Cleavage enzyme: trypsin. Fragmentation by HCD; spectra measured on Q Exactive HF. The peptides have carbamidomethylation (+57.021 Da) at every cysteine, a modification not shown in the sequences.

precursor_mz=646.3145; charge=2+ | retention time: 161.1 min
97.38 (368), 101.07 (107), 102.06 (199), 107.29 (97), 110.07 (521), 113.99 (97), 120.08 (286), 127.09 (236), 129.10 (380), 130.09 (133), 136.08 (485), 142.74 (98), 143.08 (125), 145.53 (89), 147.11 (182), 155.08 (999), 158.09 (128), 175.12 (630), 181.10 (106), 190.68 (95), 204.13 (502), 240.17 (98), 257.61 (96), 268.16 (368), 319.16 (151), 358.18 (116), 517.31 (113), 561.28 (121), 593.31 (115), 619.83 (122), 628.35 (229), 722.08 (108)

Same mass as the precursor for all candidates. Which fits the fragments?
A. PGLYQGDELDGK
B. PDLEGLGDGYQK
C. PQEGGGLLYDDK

A

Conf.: 99%
Interpreted peaks: {"Q immonium": 101.07, "E immonium": 102.06, "a2": 127.09, "y1-H2O": 129.10, "y1-NH3": 130.09, "Y immonium": 136.08, "y1": 147.11, "b2": 155.08, "y2": 204.13, "a3": 240.17, "b3": 268.16, "y3": 319.16, "y5": 561.28}